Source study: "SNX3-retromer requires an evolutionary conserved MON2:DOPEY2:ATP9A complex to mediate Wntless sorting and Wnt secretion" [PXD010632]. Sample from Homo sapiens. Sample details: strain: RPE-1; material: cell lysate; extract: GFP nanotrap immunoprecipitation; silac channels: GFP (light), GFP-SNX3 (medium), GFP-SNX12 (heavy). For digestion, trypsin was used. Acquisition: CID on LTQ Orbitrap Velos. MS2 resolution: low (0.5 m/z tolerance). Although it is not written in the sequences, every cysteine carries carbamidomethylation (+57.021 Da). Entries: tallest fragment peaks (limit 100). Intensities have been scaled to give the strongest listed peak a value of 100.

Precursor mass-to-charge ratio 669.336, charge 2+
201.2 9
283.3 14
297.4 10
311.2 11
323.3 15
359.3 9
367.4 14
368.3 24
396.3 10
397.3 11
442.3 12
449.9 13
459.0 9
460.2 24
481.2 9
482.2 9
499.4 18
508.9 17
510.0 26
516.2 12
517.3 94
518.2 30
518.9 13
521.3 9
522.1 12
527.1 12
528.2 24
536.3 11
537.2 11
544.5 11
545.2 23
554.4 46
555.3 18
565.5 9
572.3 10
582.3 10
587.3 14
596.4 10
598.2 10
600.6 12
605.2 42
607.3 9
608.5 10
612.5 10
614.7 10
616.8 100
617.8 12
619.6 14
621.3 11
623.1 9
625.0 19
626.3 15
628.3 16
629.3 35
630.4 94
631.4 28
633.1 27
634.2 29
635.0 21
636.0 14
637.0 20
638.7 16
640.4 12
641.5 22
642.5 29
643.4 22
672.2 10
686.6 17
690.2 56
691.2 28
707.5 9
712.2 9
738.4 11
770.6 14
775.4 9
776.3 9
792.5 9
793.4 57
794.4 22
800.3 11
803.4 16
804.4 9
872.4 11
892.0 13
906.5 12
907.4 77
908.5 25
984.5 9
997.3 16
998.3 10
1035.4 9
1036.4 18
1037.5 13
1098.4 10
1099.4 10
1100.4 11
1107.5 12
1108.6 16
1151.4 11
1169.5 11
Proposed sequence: ETAENYLGHTAK(+4)
Probability correct: 99%
Modifications: a SILAC label on K12 | Elemental formula: C57H84[2H]4N16O21 | Intensity explained: 40% | Bond coverage: 9 of 11 | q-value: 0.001 | From protein: Stress-70 protein, mitochondrial (HSPA9, P38646) | Taxon: Homo sapiens | Neutral mass: 1336.657 Da | Residues whose order the peaks leave open: T10-K12
Annotated peaks:
- 323.3: y3
- 397.3: y7²⁺
- 460.2: y4
- 517.3: y5
- 518.2: y5 13C
- 518.9: y9²⁺
- 527.1: b5-H2O
- 528.2: b5-NH3
- 545.2: b5
- 554.4: y10²⁺
- 605.2: y11²⁺
- 630.4: y6
- 631.4: y6 13C
- 690.2: b6-H2O
- 775.4: y7-H2O
- 793.4: y7
- 794.4: y7 13C
- 907.4: y8
- 908.5: y8 13C
- 1036.4: y9
- 1037.5: y9 13C
- 1098.4: b10-H2O
- 1107.5: y10
- 1169.5: b11-H2O